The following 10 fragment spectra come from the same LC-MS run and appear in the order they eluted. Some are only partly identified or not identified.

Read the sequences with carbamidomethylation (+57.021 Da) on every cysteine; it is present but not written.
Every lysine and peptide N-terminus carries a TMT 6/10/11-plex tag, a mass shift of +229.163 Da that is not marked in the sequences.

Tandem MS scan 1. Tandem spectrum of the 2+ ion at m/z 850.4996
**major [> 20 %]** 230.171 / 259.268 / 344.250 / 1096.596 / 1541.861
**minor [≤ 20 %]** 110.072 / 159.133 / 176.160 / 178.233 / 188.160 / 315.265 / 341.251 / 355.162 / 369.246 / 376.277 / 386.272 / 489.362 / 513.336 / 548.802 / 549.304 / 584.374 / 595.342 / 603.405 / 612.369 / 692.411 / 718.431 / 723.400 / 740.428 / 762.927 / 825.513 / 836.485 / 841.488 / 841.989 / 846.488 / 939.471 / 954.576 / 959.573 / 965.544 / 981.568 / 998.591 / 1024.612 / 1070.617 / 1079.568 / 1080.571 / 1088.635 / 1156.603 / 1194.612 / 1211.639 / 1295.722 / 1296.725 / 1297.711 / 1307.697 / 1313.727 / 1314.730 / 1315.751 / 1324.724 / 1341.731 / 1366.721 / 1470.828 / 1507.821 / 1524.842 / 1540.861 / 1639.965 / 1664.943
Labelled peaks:
230.171 whole tag
1096.596 b7
376.277 y1
841.989 prec-NH3++ iso1
603.405 y3
386.272 b1
1314.730 y9 iso1
723.400 b4-NH3
612.369 b3
1313.727 y9
355.162 int. PEQ
489.362 y2
1296.725 y9-H2O iso1
1295.722 y9-H2O
841.488 prec-NH3++
1080.571 b7-NH3 iso1
1079.568 b7-NH3
718.431 y4
549.304 b7++ iso1
595.342 b3-NH3
584.374 a3
836.485 b5-NH3
959.573 y6
981.568 b6
1070.617 y7-NH3
846.488 y5
548.802 b7++
740.428 b4
Suggested sequence: RPEQLQDNLK selected as M+1 (prob. 99%)
Formula: C68[13C]8H129N19[15N]2O22 | Monoisotopic mass: 1697.9830 Da | Bonds covered: 8 of 9 | Residues whose order the peaks leave open: P2-E3

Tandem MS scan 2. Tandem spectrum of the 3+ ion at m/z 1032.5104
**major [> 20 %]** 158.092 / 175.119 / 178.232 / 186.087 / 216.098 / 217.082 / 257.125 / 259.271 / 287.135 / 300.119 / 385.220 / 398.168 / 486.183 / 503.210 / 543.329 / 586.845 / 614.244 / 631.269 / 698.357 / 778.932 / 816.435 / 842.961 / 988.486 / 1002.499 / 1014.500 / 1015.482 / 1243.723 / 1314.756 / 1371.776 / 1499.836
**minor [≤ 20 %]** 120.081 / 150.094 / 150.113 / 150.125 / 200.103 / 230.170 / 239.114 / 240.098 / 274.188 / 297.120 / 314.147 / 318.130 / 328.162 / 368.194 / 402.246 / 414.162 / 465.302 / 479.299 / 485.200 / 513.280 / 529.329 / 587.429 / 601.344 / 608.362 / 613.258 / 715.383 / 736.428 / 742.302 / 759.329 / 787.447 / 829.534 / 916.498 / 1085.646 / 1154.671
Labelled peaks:
1243.723 b8
175.119 y1
586.845 b7++
158.092 y1-NH3
120.081 imm F
1154.671 b7-H2O
230.170 whole tag
587.429 b1
Suggested sequence: KQLESGAADYM[+15.9949]N[+0.9840]GLDFDGSLFWR (prob. 30%)

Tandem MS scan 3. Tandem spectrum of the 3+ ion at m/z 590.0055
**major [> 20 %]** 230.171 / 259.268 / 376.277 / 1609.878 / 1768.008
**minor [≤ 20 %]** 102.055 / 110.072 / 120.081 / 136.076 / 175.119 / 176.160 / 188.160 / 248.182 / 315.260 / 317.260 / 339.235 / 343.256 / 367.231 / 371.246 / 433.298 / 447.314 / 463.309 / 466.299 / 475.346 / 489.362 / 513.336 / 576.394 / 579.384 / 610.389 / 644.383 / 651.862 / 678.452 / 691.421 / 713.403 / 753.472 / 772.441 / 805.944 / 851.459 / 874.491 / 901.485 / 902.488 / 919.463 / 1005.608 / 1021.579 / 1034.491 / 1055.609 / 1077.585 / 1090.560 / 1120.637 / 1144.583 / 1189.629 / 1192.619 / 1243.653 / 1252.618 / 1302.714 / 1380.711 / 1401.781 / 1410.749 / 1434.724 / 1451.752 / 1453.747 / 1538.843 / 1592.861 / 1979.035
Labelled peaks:
1768.008 prec
230.171 whole tag
376.277 y1
136.076 imm Y
1192.619 b8
1401.781 y10
110.072 imm H
576.394 y3
1077.585 b7
367.231 b1
1302.714 y9
466.299 b2
463.309 y2
691.421 y4
1189.629 y8
579.384 b3
1090.560 y7
678.452 b4
651.862 y9++
339.235 a1
Suggested sequence: HVLVVYDDLSK with a sodium ion in place of a proton (+21.982 Da) (unlocalised) (prob. 90%)

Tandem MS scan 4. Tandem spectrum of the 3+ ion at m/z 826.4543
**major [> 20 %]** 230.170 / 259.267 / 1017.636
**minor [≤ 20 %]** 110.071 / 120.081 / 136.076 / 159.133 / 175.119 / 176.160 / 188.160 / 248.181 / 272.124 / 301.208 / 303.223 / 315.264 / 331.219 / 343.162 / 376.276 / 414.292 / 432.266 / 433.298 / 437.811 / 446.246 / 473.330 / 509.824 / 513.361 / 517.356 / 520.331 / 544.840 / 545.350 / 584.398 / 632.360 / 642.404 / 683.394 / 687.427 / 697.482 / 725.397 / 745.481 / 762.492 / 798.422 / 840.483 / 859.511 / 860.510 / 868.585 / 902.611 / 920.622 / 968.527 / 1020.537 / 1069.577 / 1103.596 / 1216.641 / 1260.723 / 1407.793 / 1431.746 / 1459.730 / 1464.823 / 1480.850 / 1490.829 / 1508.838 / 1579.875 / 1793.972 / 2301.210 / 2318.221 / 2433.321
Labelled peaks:
1017.636 b5
230.170 whole tag
1260.723 b8
683.394 y4
798.422 y5
1793.972 b13
376.276 y1
520.331 y3
433.298 y2
902.611 b4
1490.829 b10-H2O
432.266 b2
1459.730 y12
1407.793 b9
545.350 b3
331.219 b1
1579.875 b11
1508.838 b10
968.527 y7
1480.850 a10
136.076 imm Y
517.356 a3
1216.641 y9
120.081 imm F
687.427 int. TIKN[+0.9840]
303.223 a1
1069.577 y8
544.840 b6++
Suggested sequence: TTIKN[+0.9840]AGDFTAVDYSGK selected as M+1 (prob. 90%)
Formula: C102[13C]12H181N22[15N]3O35 | Monoisotopic mass: 2475.3466 Da | Bonds covered: 15 of 16 | Residues whose order the peaks leave open: G7-D8

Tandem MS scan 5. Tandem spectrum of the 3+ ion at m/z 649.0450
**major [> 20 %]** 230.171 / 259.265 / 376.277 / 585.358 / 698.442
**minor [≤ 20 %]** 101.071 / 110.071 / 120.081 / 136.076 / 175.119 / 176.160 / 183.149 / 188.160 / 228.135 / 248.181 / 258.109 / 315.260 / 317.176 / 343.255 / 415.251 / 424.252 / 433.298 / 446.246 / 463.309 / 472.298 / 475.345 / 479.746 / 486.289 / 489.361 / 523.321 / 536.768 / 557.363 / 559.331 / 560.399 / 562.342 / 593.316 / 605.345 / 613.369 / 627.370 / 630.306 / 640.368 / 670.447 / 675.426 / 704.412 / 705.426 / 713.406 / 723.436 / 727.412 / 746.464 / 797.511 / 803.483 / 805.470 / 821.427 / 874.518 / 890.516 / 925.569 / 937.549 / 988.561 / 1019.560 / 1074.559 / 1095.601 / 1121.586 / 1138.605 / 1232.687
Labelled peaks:
585.358 b4
698.442 b5
376.277 y1
230.171 whole tag
486.289 b3
489.361 y2
797.511 b6
675.426 y4
560.399 y3
803.483 y6
890.516 y7
415.251 b2
746.464 y5
557.363 a4
1019.560 y8
925.569 b7
258.109 int. ADA
101.071 imm Q
670.447 a5
Suggested sequence: NAAVIVQESGADALK selected as M+1 (prob. 99%)
Formula: C79[13C]8H148N20[15N]2O27 | Monoisotopic mass: 1943.1093 Da | Bonds covered: 13 of 14 | Residues whose order the peaks leave open: N1-A2

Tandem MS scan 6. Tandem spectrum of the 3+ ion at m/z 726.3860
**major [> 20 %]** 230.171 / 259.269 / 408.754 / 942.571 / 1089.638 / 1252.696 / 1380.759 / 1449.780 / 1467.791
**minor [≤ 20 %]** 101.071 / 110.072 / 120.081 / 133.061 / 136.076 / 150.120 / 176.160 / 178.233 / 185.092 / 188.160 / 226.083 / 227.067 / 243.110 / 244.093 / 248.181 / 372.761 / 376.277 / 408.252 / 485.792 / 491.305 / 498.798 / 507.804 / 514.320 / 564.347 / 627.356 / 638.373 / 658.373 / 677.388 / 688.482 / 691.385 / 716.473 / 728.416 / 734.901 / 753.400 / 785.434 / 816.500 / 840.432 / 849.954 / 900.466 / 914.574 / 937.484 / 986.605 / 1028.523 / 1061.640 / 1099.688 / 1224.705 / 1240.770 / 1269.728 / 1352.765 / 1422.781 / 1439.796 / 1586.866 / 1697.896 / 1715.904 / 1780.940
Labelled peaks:
1380.759 b7
230.171 whole tag
1089.638 b5
1252.696 b6
1449.780 b8-H2O
1467.791 b8
942.571 b4
1224.705 a6
1352.765 a7
120.081 imm F
1061.640 a5
243.110 y2-H2O
136.076 imm Y
1439.796 a8
244.093 y2-NH3
1697.896 b10-H2O
716.473 b2
914.574 a4
900.466 b11-NH3++
133.061 y1
101.071 imm Q
1715.904 b10
688.482 a2
Suggested sequence: EKPEFYQSFTTVQN selected as M+1 (prob. 99%)
Formula: C94[13C]8H152N20[15N]2O30 | Monoisotopic mass: 2175.1254 Da | Bonds covered: 8 of 13 | Residues whose order the peaks leave open: E1-K2, P3-E4, F9-T10, T11-Q13

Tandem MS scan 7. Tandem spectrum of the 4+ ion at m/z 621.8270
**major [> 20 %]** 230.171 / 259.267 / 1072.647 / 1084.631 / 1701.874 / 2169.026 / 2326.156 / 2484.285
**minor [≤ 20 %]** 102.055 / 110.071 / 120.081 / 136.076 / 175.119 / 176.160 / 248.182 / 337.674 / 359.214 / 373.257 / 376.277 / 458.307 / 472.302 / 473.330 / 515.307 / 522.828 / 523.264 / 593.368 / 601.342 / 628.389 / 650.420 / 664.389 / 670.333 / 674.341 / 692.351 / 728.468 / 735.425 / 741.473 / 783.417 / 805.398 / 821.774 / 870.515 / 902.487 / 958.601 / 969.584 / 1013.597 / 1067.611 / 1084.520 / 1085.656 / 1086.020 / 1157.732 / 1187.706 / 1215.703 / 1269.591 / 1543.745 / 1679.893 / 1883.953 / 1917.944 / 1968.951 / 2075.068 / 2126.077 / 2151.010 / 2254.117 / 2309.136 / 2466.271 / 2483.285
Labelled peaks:
2484.285 prec
1701.874 b10
230.171 whole tag
783.417 y6
175.119 y1
1215.703 b6
120.081 imm F
136.076 imm Y
1269.591 y10
472.302 b2
2126.077 y15
670.333 y5
1883.953 y13
523.264 y4
958.601 b4
1187.706 a6
102.055 imm E
359.214 b1
601.342 b3
Suggested sequence: ELEKQEVSYDLFNFSR plus a sodium ion in place of a proton (+21.982 Da), site not determined (prob. 90%)

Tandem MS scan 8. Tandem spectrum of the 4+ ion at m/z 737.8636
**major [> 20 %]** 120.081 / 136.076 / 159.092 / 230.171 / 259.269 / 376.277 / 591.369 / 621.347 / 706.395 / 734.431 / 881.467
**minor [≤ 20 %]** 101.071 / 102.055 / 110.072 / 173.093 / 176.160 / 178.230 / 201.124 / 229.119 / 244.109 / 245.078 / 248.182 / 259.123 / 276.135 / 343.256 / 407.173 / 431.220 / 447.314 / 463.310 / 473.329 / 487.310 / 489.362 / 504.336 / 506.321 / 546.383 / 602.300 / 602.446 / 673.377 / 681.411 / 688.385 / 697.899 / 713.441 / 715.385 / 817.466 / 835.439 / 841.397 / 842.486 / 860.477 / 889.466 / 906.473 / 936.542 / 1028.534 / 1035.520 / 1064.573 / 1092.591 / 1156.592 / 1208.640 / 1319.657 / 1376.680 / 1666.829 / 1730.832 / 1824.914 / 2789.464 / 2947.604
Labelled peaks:
376.277 y1
734.431 b4
621.347 b3
881.467 b5
230.171 whole tag
120.081 imm F
136.076 imm Y
159.092 imm W
591.369 y3
706.395 y4
504.336 y2
906.473 y6
835.439 y5
1156.592 b7
817.466 b5-CH4SO
1092.591 b7-CH4SO
1028.534 b6
1035.520 y7
102.055 imm E
487.310 y2-NH3
244.109 int. GW
343.256 b1
1376.680 b9
276.135 int. FQ
1319.657 b8
229.119 int. DL
506.321 b2
688.385 y4-H2O
201.124 int. DL-CO
245.078 int. ED
407.173 int. YGW
101.071 imm Q
Suggested sequence: LYDLM[+15.9949]FQYGWYSVEAEDSQK selected as M+2 (prob. 99%)
Formula: C130[13C]8H198N26[15N]2O41S | Monoisotopic mass: 2945.4199 Da | Bonds covered: 16 of 19 | Residues whose order the peaks leave open: W10-V13

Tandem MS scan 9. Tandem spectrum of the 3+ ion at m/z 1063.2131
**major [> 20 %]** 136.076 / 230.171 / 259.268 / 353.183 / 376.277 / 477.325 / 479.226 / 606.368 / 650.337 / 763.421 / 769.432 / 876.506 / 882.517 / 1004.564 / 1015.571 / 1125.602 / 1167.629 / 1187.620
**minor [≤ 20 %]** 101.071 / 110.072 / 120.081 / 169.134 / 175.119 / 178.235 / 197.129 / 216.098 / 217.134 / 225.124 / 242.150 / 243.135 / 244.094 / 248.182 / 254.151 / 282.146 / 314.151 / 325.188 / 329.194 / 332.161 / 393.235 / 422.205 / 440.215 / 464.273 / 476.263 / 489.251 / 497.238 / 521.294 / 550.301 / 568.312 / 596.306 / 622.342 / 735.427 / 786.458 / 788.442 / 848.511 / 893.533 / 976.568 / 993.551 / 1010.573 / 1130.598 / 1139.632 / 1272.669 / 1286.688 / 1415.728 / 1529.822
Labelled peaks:
763.421 b5
1004.564 b7
876.506 b6
650.337 b4
230.171 whole tag
1167.629 b8
769.432 y4
376.277 y1
882.517 y5
477.325 y2
606.368 y3
1125.602 y7
136.076 imm Y
120.081 imm F
735.427 a5
1010.573 y6
244.094 int. N[+0.9840]Q
1139.632 a8
976.568 a7
332.161 int. PFS
1272.669 y8
393.235 b1
622.342 a4
993.551 y6-NH3
464.273 b2
243.135 int. EL
521.294 b3
314.151 int. PFS-H2O
848.511 a6
242.150 int. IQ
101.071 imm Q
225.124 int. EL-H2O
216.098 int. N[+0.9840]Q-CO
Suggested sequence: YAGELIQYPFSSSELFN[+0.9840]QLYETK selected as M+1 (prob. 90%)
Formula: C143[13C]8H222N28[15N]2O45 | Monoisotopic mass: 3185.6214 Da | Bonds covered: 16 of 22 | Residues whose order the peaks leave open: P9-L15

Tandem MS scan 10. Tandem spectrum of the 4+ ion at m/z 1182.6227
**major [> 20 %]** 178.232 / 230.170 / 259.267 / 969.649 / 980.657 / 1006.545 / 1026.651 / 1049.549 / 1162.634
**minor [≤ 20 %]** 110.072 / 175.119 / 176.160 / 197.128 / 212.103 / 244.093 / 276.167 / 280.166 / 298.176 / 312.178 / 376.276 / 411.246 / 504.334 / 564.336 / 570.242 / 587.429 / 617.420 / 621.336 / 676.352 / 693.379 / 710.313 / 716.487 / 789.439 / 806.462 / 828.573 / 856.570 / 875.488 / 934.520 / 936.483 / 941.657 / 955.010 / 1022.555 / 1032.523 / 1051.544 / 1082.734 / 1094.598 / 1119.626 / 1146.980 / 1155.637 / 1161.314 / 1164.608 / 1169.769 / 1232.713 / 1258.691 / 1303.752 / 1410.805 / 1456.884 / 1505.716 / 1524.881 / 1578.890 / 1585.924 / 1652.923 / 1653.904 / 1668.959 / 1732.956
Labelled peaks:
230.170 whole tag
969.649 b5
856.570 b4
1456.884 b10
1585.924 b11
1082.734 b6
175.119 y1
276.167 y2
587.429 b1
1732.956 b12
1169.769 b7
280.166 int. SIP-H2O
936.483 y8
828.573 a4
110.072 imm H
1505.716 y13
941.657 a5
298.176 int. SIP
1668.959 b12-CH4SO
570.242 int. PEDLD
710.313 y6
Suggested sequence: KPTAILSATDEM[+15.9949]ALGIIHAAQDQGLSIPEDLDIIGFDN[+0.9840]TR selected as M+2 (prob. 90%)
Formula: C201[13C]8H340N50[15N]2O69S | Monoisotopic mass: 4724.4624 Da | Bonds covered: 13 of 39 | Residues whose order the peaks leave open: P2-A4, A8-D10, A13-I27, P28-D32, G35-N38

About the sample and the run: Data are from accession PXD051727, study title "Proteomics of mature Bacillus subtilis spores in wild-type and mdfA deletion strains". Species: Bacillus subtilis PY79. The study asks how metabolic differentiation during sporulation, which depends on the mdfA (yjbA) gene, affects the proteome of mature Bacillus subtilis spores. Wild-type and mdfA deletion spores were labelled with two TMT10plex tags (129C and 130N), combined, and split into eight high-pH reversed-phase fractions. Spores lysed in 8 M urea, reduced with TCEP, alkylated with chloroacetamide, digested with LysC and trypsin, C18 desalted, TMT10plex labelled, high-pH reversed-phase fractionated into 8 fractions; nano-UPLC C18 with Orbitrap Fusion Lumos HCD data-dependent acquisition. Recorded for this sample: strain: PY79; material: mature spores; extract: high pH reversed-phase peptide fraction; fraction: 4. Proteins were proteolysed with trypsin.